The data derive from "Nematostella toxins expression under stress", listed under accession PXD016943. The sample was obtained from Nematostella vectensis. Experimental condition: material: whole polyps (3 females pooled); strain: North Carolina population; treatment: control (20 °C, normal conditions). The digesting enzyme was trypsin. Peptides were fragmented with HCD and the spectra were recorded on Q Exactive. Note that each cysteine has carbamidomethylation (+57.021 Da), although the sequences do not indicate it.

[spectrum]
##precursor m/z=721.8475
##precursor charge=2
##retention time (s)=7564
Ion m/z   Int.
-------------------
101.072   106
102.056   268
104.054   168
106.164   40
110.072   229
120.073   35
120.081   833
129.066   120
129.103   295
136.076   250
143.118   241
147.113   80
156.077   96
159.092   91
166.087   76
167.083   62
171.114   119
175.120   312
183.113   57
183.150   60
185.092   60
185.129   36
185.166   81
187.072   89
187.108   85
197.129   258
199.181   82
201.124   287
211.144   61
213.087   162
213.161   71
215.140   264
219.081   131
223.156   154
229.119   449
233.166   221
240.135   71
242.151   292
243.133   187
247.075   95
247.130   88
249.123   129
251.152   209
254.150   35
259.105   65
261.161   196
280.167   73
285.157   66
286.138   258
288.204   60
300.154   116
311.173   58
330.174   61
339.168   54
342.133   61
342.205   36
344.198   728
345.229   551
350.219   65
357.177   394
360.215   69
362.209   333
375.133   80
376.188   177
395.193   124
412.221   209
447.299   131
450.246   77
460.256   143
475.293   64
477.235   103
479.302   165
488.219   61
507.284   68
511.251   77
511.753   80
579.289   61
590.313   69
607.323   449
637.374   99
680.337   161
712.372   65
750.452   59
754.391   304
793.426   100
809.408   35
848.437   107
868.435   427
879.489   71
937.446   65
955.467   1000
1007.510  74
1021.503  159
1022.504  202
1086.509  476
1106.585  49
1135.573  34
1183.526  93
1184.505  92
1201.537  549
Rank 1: AGLDMSNFFDGIR, 99%
PTMs: none
Calculated mass: 1441.6660 Da
Share of listed intensity explained: 39%
Assignments: y8 = 955.467; F immonium = 120.081; y3 = 345.229; y10 = 1201.537; y9 = 1086.509; y5 = 607.323; y7 = 868.435; b4 = 357.177; y1 = 175.120; y6 = 754.391; b3 = 242.151; M immonium = 104.054; y4 = 460.256; b2 = 129.066; a2 = 101.072; y10-H2O = 1183.526; y10-NH3 = 1184.505; b5 = 488.219; y2 = 288.204; b4-H2O = 339.168